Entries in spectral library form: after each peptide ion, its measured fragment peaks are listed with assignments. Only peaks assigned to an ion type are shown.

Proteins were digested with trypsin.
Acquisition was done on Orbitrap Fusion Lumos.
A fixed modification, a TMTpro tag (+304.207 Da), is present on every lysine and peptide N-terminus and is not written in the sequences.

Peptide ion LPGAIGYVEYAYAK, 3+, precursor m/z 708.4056
136.075   626 (imm Y); 207.112   44 (internal-YA-CO); 221.091   36 (internal-GY); 229.118   100 (internal-VE); 235.107   41 (internal-YA);
263.138   30 (internal-YV); 265.117   32 (internal-EY-CO); 293.113   35 (internal-EY); 305.214   66 (whole tag); 320.160   50 (internal-GYV);
364.149   30 (internal-EYA); 390.302   37 (a1); 392.180   52 (internal-YVE); 418.297   436 (b1); 449.201   34 (internal-GYVE);
451.319   493 (y1); 522.356   580 (y2); 559.287   22 (internal-PGAIGY); 572.371   84 (b3); 615.413   47 (a4);
643.408   549 (b4); 685.418   533 (y3); 813.513   999 (b6); 919.517   115 (y5); 948.581   58 (a7);
976.576   353 (b7); 1030.551   15 (y6-H2O); 1048.560   72 (y6); 1075.647   65 (b8); 1147.630   15 (y7);
1204.687   109 (b9)
Match confidence: near certain